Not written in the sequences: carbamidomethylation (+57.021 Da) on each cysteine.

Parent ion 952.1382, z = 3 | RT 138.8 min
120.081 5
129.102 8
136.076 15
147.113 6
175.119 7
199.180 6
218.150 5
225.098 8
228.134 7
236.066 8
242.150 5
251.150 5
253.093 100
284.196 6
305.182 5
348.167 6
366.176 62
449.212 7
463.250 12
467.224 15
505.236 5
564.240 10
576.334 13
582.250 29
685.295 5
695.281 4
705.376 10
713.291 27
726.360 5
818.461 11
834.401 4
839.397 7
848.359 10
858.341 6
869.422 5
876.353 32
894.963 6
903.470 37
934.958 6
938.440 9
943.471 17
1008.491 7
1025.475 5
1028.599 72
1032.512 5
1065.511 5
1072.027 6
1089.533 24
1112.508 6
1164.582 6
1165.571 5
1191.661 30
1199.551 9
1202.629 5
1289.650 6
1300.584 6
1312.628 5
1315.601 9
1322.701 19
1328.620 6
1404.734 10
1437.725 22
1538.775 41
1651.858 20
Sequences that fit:
1. GHMVNLGEAVGVMAAQSIGEPGTQLTMR, fairly high
Modified residues: none | Intensity explained: 11% | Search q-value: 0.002
Peak identities:
- 175.119: y(1)
- 903.470: y(8)
- 1008.491: b(10)
- 1032.512: y(9)
- 1065.511: b(11)
- 1089.533: y(10)
- 1164.582: b(12)
- 1202.629: y(11)
- 1289.650: y(12)

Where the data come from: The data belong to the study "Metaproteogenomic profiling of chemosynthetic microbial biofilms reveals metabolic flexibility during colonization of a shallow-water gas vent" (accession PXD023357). Conditions of this sample: organism: microbial mat metagenome (Epsilon- and Gammaproteobacteria); material: filamentous microbial biofilm; setting: shallow-water marine gas vent, about 3 m depth; extract: total protein, Laemmli buffer and urea, in-gel trypsin digest; method: label-free nanoLC-MS/MS, C18, Q Exactive HF, data-dependent acquisition. Digestion protease: trypsin.